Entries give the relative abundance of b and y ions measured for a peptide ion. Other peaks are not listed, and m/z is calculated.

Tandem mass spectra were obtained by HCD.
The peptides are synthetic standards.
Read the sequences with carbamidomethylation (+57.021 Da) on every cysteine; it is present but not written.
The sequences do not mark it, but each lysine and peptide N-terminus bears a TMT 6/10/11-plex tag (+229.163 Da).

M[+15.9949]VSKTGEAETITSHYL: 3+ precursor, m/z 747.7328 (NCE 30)
132.102/4 <y1>,
295.165/29 <y2>,
377.206/6 <b1>,
432.224/34 <y3>,
460.786/6 <b4(2+)>,
476.274/5 <b2>,
511.309/5 <b5(2+)>,
519.256/12 <y4>,
563.306/3 <b3>,
604.341/20 <b7(2+)>,
620.304/9 <y5>,
639.860/12 <b8(2+)>,
704.381/100 <b9(2+)>,
733.388/12 <y6>,
754.905/67 <b10(2+)>,
811.447/43 <b11(2+)>,
834.436/4 <y7>,
861.971/44 <b12(2+)>,
883.462/7 <y14(2+)>,
905.487/58 <b13(2+)>,
932.996/4 <y15(2+)>,
974.017/7 <b14(2+)>,
1078.633/10 <b6>

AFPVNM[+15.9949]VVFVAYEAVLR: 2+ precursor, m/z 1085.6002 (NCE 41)
175.119/25 <y1>,
288.203/5 <y2>,
301.207/100 <b1>,
387.271/3 <y3>,
448.276/62 <b2>,
458.309/22 <y4>,
545.328/8 <b3>,
587.351/3 <y5>,
644.397/13 <b4>,
750.414/4 <y6>,
758.440/15 <b5>,
821.452/8 <y7>,
905.475/4 <b6>,
920.520/7 <y8>,
1004.544/2 <b7>,
1067.588/11 <y9>,
1103.612/1 <b8>,
1166.657/12 <y10>,
1265.725/9 <y11>,
1349.749/3 <b10>

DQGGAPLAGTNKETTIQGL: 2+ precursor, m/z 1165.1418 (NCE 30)
317.182/6 <y3>,
345.197/40 <b1>,
473.256/16 <b2>,
530.277/10 <b3>,
587.299/17 <b4>,
658.336/72 <b5>,
784.943/13 <b12(2+)>,
849.465/26 <b13(2+)>,
868.473/19 <b7>,
899.989/28 <b14(2+)>,
900.507/12 <y16(2+)>,
929.018/10 <y17(2+)>,
939.510/23 <b8>,
950.512/65 <b15(2+)>,
993.047/25 <y18(2+)>,
1007.055/100 <b16(2+)>,
1071.084/97 <b17(2+)>,
1099.594/28 <b18(2+)>,
1211.622/6 <b11>,
1232.705/12 <y9>,
1390.774/13 <y11>,
1461.811/9 <y12>,
1671.948/20 <y14>,
1985.086/6 <y18>

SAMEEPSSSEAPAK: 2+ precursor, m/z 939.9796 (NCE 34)
317.202/26 <b1>,
376.276/37 <y1>,
388.239/28 <b2>,
447.313/6 <y2>,
519.280/29 <b3>,
544.366/100 <y3>,
615.403/43 <y4>,
648.322/55 <b4>,
744.445/7 <y5>,
777.365/83 <b5>,
831.477/12 <y6>,
874.418/5 <b6>,
918.509/10 <y7>,
961.450/8 <b7>,
1005.541/6 <y8>,
1048.482/5 <b8>,
1102.594/67 <y9>,
1135.514/6 <b9>,
1231.637/14 <y10>,
1264.557/27 <b10>,
1335.594/26 <b11>,
1360.679/10 <y11>,
1491.720/7 <y12>,
1503.683/6 <b13>,
1562.757/4 <y13>

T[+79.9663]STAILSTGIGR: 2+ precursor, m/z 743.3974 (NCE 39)
175.119/14 <y1>,
232.140/4 <y2>,
345.224/2 <y3>,
402.246/6 <y4>,
411.184/5 <b1>,
503.294/5 <y5>,
590.326/14 <y6>,
670.301/3 <b4>,
703.410/100 <y7>,
783.385/7 <b5>,
816.494/10 <y8>,
887.531/8 <y9>,
896.469/2 <b6>,
988.579/7 <y10>,
1075.611/13 <y11>

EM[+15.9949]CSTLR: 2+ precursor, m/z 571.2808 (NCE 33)
175.119/100 <y1>,
288.203/11 <y2>,
359.213/30 <b1>,
476.283/7 <y4>,
506.248/5 <b2>,
636.313/8 <y5>,
666.279/11 <b3>,
753.311/8 <b4>,
783.349/9 <y6>,
854.359/33 <b5>,
967.443/22 <b6>

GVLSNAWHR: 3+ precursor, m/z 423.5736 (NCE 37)
156.593/5 <y2(2+)>,
175.119/85 <y1>,
285.151/3 <y4(2+)>,
287.192/26 <b1>,
312.178/42 <y2>,
386.260/100 <b2>,
498.257/29 <y3>,
499.344/41 <b3>,
569.294/19 <y4>,
586.376/21 <b4>,
683.337/6 <y5>,
700.419/19 <b5>,
770.369/9 <y6>

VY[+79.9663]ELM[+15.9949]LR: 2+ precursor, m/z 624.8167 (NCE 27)
175.119/100 <y1>,
288.203/64 <y2>,
329.239/34 <b1>,
435.238/12 <y3>,
548.323/37 <y4>,
701.311/48 <b3>,
814.395/40 <b4>,
920.395/15 <y6>,
961.430/54 <b5>,
1074.514/35 <b6>

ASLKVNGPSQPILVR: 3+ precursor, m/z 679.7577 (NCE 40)
175.119/100 <y1>,
274.187/9 <y2>,
301.207/29 <b1>,
387.271/10 <y3>,
388.239/26 <b2>,
429.794/42 <b4(2+)>,
479.328/23 <b5(2+)>,
500.355/12 <y4>,
501.323/17 <b3>,
536.350/42 <b6(2+)>,
564.861/40 <b7(2+)>,
597.408/40 <y5>,
656.903/33 <b9(2+)>,
720.932/69 <b10(2+)>,
725.467/8 <y6>,
768.975/11 <y12(2+)>,
769.459/12 <b11(2+)>,
812.499/11 <y7>,
825.517/6 <y13(2+)>,
826.001/12 <b12(2+)>,
858.581/4 <b4>,
869.033/14 <y14(2+)>,
909.552/26 <y8>,
932.077/14 <b14(2+)>,
966.573/36 <y9>,
1080.616/45 <y10>,
1179.684/30 <y11>

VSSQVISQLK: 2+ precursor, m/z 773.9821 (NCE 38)
329.239/72 <b1>,
376.276/100 <y1>,
416.271/37 <b2>,
489.360/50 <y2>,
503.303/28 <b3>,
617.418/25 <y3>,
631.361/87 <b4>,
704.450/79 <y4>,
730.430/84 <b5>,
817.534/47 <y5>,
843.514/46 <b6>,
916.603/19 <y6>,
930.546/21 <b7>,
1044.661/7 <y7>,
1058.604/16 <b8>,
1131.693/12 <y8>,
1171.688/11 <b9>,
1218.725/31 <y9>

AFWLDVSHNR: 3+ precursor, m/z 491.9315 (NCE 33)
175.119/17 <y1>,
213.614/12 <y3(2+)>,
257.130/19 <y4(2+)>,
289.162/13 <y2>,
301.207/19 <b1>,
306.664/13 <y5(2+)>,
364.178/7 <y6(2+)>,
420.720/1 <y7(2+)>,
426.221/26 <y3>,
448.276/83 <b2>,
513.253/88 <y4>,
612.321/48 <y5>,
634.355/100 <b3>,
727.348/82 <y6>,
747.439/13 <b4>,
840.432/14 <y7>,
862.466/65 <b5>,
961.534/3 <b6>,
1048.567/3 <b7>

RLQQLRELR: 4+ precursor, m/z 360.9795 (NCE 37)
175.119/86 <y1>,
193.639/23 <b1(2+)>,
250.181/7 <b2(2+)>,
287.177/8 <y4(2+)>,
288.203/100 <y2>,
314.211/33 <b3(2+)>,
342.224/21 <b6(3+)>,
343.719/18 <y5(2+)>,
378.240/44 <b4(2+)>,
385.238/7 <b7(3+)>,
386.271/6 <b1>,
407.748/22 <y6(2+)>,
417.246/53 <y3>,
434.782/24 <b5(2+)>,
471.778/18 <y7(2+)>,
499.355/17 <b2>,
528.320/31 <y8(2+)>,
627.414/10 <b3>,
755.473/9 <b4>

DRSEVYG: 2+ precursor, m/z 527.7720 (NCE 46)
239.103/39 <y2>,
345.197/61 <b1>,
359.190/100 <b4(2+)>,
408.724/18 <b5(2+)>,
490.256/13 <b6(2+)>,
501.298/2 <b2>,
588.330/2 <b3>,
710.347/14 <y6>,
717.373/18 <b4>,
816.441/10 <b5>

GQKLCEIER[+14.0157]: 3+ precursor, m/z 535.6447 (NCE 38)
189.135/100 <y1>,
287.192/6 <b1>,
318.177/4 <y2>,
386.758/20 <b3(2+)>,
415.250/8 <b2>,
431.261/20 <y3>,
443.300/22 <b4(2+)>,
523.315/22 <b5(2+)>,
560.304/5 <y4>,
587.836/90 <b6(2+)>,
595.842/7 <y7(2+)>,
644.378/31 <b7(2+)>,
659.871/5 <y8(2+)>,
708.900/43 <b8(2+)>,
720.334/10 <y5>,
833.419/7 <y6>